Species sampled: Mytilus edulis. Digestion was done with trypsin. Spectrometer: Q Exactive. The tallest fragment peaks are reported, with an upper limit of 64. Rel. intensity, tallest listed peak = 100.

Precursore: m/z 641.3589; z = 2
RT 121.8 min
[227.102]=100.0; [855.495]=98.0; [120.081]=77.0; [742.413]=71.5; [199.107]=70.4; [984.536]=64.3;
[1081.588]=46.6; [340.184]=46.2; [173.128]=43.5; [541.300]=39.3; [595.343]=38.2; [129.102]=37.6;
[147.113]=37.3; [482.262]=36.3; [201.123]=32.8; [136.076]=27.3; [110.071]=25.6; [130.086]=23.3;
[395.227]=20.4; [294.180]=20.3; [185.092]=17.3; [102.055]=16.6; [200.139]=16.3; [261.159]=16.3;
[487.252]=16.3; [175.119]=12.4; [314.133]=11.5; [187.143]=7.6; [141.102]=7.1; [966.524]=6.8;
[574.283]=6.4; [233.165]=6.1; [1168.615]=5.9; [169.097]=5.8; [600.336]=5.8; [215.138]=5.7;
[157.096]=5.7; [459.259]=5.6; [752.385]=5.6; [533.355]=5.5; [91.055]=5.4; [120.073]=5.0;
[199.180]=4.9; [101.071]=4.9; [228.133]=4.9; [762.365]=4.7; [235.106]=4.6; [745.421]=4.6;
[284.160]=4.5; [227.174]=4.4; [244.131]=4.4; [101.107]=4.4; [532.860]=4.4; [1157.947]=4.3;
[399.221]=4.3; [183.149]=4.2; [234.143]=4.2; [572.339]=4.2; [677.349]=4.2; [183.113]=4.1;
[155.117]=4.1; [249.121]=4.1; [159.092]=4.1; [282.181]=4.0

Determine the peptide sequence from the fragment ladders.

The neutral mass of the precursor (m/z 641.3589, 2+) is 1280.703 Da.

From a start of water plus a proton (19.018), the y ions read from the C-terminal end:
y1 147.113: +128.095 = K
y2 294.180: +147.067 = F
y3 395.227: +101.047 = T
y4 482.262: +87.035 = S
y5 595.343: +113.081 = L/I
y6 742.413: +147.070 = F
y7 855.495: +113.082 = L/I
y8 984.536: +129.041 = E
y9 1081.588: +97.052 = P
y10 1168.615: +87.027 = S
The last y ion falls 113.10 short of MH+, which corresponds to L/I

Record: peptide ISPELFLSTFK, matched; mass 1280.702 Da, calculated. Telling L from I takes more than these masses.

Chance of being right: 99%
Peak annotations: 147.113 y1 | 294.180 y2 | 395.227 y3 | 482.262 y4 | 595.343 y5 | 742.413 y6 | 855.495 y7 | 984.536 y8 | 1081.588 y9 | 541.300 y9++ | 1168.615 y10 | 201.123 b2 | 129.102 y1-H2O | 130.086 y1-NH3 | 966.524 y8-H2O | 183.113 b2-H2O | 173.128 a2 | 157.096 internal-SP-CO | 185.092 internal-SP | 199.107 internal-PE-CO | 227.102 internal-PE | 233.165 internal-LF-CO | 249.121 internal-TF | 261.159 internal-LF | 314.133 internal-SPE | 340.184 internal-PEL | 487.252 internal-PELF | 600.336 internal-PELFL | 101.107 immonium K | 102.055 immonium E | 120.081 immonium F